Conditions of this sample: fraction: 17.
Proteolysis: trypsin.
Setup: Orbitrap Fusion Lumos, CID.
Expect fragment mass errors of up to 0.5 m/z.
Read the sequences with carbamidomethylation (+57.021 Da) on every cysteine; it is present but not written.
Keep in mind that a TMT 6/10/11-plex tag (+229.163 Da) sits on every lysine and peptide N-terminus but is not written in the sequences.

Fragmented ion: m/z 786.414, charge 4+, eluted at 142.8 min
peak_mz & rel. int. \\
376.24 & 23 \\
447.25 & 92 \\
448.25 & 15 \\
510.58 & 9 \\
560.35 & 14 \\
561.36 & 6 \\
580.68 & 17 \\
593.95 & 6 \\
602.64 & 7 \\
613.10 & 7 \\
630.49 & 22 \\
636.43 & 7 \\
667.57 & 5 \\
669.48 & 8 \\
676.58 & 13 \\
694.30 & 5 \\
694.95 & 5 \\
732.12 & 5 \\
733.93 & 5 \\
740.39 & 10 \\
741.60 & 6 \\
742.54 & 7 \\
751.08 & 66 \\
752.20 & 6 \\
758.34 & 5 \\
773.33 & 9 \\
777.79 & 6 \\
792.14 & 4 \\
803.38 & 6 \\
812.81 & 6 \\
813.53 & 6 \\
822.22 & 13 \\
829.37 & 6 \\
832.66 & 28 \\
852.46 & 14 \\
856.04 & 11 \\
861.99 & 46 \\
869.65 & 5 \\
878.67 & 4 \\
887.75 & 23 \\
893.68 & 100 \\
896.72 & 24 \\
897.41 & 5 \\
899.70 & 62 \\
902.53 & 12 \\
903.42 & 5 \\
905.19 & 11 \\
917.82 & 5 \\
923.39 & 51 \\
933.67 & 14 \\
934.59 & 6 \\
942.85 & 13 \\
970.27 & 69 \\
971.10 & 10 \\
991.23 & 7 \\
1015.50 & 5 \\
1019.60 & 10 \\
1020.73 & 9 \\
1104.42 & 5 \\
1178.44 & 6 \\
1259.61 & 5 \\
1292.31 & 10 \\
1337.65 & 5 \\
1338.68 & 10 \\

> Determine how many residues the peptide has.
Peptide length = 24 residues.

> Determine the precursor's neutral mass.
It is 3141.627 Da, since (m/z − 1.00728) × 4 gives that value.

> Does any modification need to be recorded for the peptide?
Nope.

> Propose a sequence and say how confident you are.
LMSELVSNGVQIYQFPTDDDTIAK
Estimated probability: 0.99

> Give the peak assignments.
376.24 = y1+, 447.25 = y2+, 560.35 = y3+, 676.58 = y10++, 740.39 = y11++, 822.22 = y12++, 878.67 = y13++, 942.85 = y14++, 803.38 = b5+, 902.53 = b6+, 1259.61 = b10+, 630.49 = b10++, 751.08 = b12++, 832.66 = b13++, 896.72 = b14++, 970.27 = b15++, 1292.31 = b21++, 758.34 = y5-H2O+, 933.67 = y14-H2O++, 448.25 = y2+ 13C, 903.42 = b6+ 13C